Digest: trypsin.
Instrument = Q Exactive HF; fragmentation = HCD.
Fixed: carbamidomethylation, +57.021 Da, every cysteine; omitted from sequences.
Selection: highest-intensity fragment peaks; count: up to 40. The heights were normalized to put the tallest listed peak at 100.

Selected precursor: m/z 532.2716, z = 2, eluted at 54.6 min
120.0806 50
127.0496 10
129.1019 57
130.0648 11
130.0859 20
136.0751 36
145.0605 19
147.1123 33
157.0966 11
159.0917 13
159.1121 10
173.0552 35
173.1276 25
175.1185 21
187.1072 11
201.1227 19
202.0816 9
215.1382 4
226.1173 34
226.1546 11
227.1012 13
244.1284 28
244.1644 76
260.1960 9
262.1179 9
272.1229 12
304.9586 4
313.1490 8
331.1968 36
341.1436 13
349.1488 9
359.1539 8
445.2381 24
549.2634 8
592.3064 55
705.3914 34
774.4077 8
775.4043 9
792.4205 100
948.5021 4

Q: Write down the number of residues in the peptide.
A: 10 residues.

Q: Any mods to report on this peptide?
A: Yep: deamidation on N1.

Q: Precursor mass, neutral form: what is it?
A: 1062.529 Da, which is the difference m/z − 1.00728 multiplied by 2.

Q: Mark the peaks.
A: 120.0806 [F immonium], 129.1019 [y1-H2O], 130.0859 [y1-NH3], 145.0605 [a2], 147.1123 [y1], 157.0966 [int. GV], 159.1121 [int. VS-CO], 173.0552 [b2], 173.1276 [int. SL-CO], 187.1072 [int. VS], 201.1227 [int. SL], 202.0816 [int. NS], 226.1546 [y2-H2O], 244.1284 [a3], 244.1644 [y2], 262.1179 [int. FN], 272.1229 [b3], 331.1968 [y3], 341.1436 [b4-H2O], 349.1488 [int. FNS], 359.1539 [b4], 445.2381 [y4], 592.3064 [y5], 705.3914 [y6], 774.4077 [y7-H2O], 792.4205 [y7], 948.5021 [y9]

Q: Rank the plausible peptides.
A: N[Deamidated]GVSLFNSPK (prob. 99%)

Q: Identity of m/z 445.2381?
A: Ion y4 is the peak at m/z 445.2381: the last 4 residues (NSPK), charge 1+.

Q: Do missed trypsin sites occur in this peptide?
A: No site was missed.